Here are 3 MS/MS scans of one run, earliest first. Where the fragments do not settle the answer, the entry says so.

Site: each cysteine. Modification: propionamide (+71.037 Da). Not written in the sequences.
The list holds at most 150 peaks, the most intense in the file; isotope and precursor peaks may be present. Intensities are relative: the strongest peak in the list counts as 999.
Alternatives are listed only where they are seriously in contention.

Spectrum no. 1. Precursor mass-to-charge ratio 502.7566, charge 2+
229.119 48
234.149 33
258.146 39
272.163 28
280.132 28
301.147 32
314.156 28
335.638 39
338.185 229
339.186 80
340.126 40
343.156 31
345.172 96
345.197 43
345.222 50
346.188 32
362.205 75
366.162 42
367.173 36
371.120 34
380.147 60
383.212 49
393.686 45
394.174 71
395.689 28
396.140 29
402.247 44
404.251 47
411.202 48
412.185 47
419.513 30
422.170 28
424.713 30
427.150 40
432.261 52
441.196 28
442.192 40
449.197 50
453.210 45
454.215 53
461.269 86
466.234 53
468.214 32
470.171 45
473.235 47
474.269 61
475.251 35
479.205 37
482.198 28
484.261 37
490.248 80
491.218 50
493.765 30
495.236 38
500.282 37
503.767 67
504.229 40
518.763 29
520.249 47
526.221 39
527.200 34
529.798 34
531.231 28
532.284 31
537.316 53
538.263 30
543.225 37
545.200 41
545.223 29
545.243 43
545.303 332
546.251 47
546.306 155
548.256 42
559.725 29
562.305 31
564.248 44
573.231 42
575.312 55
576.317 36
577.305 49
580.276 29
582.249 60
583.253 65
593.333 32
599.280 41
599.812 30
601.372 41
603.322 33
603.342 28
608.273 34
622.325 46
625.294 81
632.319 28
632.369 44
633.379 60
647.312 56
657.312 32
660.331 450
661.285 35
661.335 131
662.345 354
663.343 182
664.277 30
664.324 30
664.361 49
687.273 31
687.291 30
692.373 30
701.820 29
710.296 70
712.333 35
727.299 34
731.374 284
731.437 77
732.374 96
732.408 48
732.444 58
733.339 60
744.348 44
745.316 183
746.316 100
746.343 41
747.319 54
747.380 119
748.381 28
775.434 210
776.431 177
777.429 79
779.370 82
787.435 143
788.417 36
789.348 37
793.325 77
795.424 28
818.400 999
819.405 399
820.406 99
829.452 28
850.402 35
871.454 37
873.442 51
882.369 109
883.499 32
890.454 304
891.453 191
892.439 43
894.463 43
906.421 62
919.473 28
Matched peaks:
mz,ion
258.15,int. VSA
345.17,b4
345.22,y3
442.19,b5-H2O
474.27,y4
531.23,b6
545.30,y5
546.31,y5 isotope
660.33,y6
661.34,y6 isotope
731.37,y7
732.37,y7 isotope
818.40,y8
819.41,y8 isotope
820.41,y8 2nd isotope
Candidates, best first:
1) SVSADAEVAR | 0.99
Measured neutral mass: 1003.499 Da

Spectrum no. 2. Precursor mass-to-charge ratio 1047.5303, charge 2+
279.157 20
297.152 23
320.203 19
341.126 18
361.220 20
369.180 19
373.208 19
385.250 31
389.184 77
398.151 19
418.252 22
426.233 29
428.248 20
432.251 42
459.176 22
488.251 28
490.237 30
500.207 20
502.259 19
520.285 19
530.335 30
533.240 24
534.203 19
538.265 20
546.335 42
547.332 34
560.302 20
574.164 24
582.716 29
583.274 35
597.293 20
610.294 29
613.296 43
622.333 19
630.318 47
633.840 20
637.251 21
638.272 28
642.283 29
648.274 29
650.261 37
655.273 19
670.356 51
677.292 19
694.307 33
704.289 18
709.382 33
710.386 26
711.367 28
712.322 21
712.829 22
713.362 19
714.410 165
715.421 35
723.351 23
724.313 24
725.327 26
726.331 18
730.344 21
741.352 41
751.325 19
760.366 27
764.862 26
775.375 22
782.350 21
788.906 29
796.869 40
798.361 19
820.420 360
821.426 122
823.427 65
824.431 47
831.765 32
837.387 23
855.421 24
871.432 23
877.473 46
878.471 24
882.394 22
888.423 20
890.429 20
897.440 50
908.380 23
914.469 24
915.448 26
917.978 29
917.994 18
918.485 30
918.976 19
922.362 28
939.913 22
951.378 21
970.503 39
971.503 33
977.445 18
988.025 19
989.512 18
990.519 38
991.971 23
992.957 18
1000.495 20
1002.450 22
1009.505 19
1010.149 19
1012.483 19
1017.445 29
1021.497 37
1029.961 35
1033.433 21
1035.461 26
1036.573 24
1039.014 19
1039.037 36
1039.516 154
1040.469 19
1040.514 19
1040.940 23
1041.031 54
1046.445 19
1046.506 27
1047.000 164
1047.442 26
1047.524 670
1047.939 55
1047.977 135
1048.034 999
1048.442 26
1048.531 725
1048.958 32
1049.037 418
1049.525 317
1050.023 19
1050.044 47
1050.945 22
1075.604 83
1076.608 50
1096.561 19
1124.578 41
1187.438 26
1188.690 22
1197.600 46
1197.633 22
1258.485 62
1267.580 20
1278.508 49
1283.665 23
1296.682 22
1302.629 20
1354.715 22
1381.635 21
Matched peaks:
mz,ion
546.34,y5
613.30,b6
709.38,y6
710.39,y6 isotope
713.36,a7
723.35,b7-H2O
724.31,b7-NH3
741.35,b7
798.36,b8
823.43,y7
824.43,y7 isotope
897.44,b9
970.50,y8
971.50,y8 isotope
1039.04,p-NH3++
1124.58,b11
1197.63,y10
1296.68,y11
Candidates, best first:
1) LGVNN(deam)NQGVNIFNYQVATK | 0.25
2) LGVN(deam)NNQGVNIFNYQVATK | 0.25
3) LGVNNN(deam)QGVNIFNYQVATK | 0.20
4) other | 0.30
Measured neutral mass: 2093.046 Da

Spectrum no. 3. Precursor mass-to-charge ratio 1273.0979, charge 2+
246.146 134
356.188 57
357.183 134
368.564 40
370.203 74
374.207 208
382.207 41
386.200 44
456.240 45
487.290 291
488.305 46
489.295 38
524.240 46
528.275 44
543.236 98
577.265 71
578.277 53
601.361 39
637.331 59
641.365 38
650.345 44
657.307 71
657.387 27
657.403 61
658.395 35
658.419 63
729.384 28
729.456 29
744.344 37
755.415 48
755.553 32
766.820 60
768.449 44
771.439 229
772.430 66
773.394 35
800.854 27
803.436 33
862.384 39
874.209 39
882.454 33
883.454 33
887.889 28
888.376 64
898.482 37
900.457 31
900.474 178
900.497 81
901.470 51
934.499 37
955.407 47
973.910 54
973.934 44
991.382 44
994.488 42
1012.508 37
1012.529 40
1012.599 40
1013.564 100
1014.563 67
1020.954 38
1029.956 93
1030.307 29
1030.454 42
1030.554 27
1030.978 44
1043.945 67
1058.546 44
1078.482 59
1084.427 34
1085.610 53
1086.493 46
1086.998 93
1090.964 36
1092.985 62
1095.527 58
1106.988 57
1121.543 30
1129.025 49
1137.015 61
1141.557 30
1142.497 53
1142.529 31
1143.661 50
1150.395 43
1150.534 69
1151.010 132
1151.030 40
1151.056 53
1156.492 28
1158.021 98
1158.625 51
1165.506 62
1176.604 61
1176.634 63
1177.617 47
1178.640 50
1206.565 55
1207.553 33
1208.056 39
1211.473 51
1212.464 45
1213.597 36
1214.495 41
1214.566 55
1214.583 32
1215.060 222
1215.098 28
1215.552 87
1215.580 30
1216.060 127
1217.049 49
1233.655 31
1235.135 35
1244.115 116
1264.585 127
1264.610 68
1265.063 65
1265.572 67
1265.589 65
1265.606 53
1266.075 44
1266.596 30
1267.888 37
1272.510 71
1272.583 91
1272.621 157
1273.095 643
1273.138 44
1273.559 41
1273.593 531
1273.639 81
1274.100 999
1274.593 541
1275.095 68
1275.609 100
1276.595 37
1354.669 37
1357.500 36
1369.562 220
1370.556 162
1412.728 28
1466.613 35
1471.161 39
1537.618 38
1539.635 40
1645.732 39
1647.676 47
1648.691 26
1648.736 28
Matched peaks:
mz,ion
246.15,y2
357.18,y3-NH3
374.21,y3
487.29,y4
543.24,b5
657.40,y6
766.82,b13++
771.44,y7
882.45,y8-H2O
883.45,y8-H2O isotope
887.89,b15++
900.47,y8
901.47,y8 isotope
955.41,b8
1013.56,y9
1014.56,y9 isotope
1020.95,b18-H2O++
1029.96,b18++
1030.45,b18++ isotope
1084.43,b9
1086.49,b19++
1087.00,b19++ isotope
1150.53,b20++
1151.03,b20++ isotope
1158.63,y10-H2O
1165.51,y20-NH3++
1176.63,y10
1214.57,b21++
1215.06,y21-NH3++
1215.55,y21-NH3++ isotope
1216.06,y21-NH3++ 2nd isotope
1264.59,p-NH3++
1273.10,p++
1273.59,p++ isotope
1274.10,p++ 2nd isotope
1274.59,p++ 3rd isotope
1369.56,b12
1370.56,b12 isotope
1645.73,b14
Candidates, best first:
1) VVNDDCTHEADVYIENGIIQQV | 0.99
Measured neutral mass: 2544.181 Da

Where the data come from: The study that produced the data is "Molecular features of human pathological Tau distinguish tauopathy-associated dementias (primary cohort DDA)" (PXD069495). The sample was taken from Homo sapiens. Recorded for this sample: material: cerebral cortex; clinical group: chronic traumatic encephalopathy; extract: sarkosyl-insoluble fraction. Digestion: trypsin. Data acquired on timsTOF Pro.